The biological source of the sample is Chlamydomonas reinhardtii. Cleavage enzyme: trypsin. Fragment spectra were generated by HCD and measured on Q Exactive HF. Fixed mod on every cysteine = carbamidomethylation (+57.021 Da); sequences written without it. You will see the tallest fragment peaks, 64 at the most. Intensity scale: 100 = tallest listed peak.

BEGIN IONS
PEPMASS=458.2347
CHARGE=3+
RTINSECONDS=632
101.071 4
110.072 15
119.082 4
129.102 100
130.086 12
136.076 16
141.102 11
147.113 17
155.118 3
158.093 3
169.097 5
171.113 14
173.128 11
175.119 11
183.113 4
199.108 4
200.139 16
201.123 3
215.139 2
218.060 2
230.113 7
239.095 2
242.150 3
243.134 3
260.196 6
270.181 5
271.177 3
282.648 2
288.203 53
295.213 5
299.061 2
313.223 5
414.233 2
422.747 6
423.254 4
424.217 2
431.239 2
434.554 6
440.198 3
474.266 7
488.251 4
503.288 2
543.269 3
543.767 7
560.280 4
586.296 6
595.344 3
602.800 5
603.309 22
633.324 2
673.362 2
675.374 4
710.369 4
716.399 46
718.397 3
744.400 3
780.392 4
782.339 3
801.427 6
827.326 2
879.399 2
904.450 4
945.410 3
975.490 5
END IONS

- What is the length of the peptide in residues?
  13 residues.

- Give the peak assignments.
  * 147.113 = y1
* 260.196 = y2
* 423.254 = y3
* 595.344 = y5
* 710.369 = y6
* 424.217 = y7(2+)
* 904.450 = y8
* 975.490 = y9
* 488.251 = y9(2+)
* 602.800 = y11(2+)
* 434.554 = y12(3+)
* 169.097 = b2
* 879.399 = b9
* 440.198 = b9(2+)
* 129.102 = y1-H2O
* 130.086 = y1-NH3
* 543.269 = y10-H2O(2+)
* 543.767 = y10-NH3(2+)
* 141.102 = a2
* 242.150 = a3
* 101.071 = imm(Q)
* 110.072 = imm(H)
* 136.076 = imm(Y)

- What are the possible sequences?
  APTQAGHDTAYLK
Match confidence: 0.99
Other possibilities: nothing close